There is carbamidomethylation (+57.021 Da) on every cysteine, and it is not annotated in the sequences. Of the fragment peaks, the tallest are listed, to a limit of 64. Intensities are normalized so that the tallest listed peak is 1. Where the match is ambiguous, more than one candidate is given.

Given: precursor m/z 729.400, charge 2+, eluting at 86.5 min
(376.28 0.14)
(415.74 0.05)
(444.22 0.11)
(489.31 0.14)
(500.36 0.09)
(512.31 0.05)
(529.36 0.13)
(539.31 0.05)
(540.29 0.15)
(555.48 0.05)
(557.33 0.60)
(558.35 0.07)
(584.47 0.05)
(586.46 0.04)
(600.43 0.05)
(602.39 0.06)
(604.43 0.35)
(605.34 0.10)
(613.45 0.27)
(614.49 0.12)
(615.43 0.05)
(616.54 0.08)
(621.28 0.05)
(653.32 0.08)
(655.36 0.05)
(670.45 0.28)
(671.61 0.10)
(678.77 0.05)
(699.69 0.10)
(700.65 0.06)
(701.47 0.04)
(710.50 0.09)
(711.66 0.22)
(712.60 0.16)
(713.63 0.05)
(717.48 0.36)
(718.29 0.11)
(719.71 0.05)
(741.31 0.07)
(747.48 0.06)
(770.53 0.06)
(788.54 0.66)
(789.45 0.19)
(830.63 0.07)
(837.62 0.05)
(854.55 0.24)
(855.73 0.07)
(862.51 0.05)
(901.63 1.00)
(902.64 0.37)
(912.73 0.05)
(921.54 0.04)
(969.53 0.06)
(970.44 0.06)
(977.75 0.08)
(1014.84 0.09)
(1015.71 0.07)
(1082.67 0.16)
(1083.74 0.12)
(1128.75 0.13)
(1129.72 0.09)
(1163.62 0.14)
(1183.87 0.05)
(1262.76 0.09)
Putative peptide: DDVNIIALDLTQK
P(correct): 0.99
Calculated monoisotopic mass: 1456.7773 Da
Share of listed intensity explained: 70%
Observed mass: 1456.785 Da
Assigned peaks: 376.28 y3, 444.22 b4, 489.31 y4, 529.36 a5, 539.31 b5-H2O, 540.29 b5-NH3, 557.33 b5, 558.35 b5 M+1, 586.46 y5-H2O, 604.43 y5, 605.34 y5 M+1, 653.32 b6-NH3, 670.45 b6, 671.61 b6 M+1, 717.48 y6, 718.29 y6 M+1, 770.53 y7-H2O, 788.54 y7, 789.45 y7 M+1, 837.62 b8-NH3, 854.55 b8, 855.73 b8 M+1, 901.63 y8, 902.64 y8 M+1, 969.53 b9, 1014.84 y9, 1015.71 y9 M+1, 1082.67 b10, 1083.74 b10 M+1, 1128.75 y10, 1129.72 y10 M+1

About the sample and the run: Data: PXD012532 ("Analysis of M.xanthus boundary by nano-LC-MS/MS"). Sample species: Myxococcus xanthus DK 1622. The sample: strain: DK1622; material: colony cells from interaction zone; medium: CTT agar (1.5%); pairing: wild type with wild type (non-boundary); genotype: wild type. Digest: trypsin. The peptide ions were fragmented by CID; the mass spectrometer was LTQ Orbitrap Velos. MS2 resolution: low (0.5 m/z tolerance).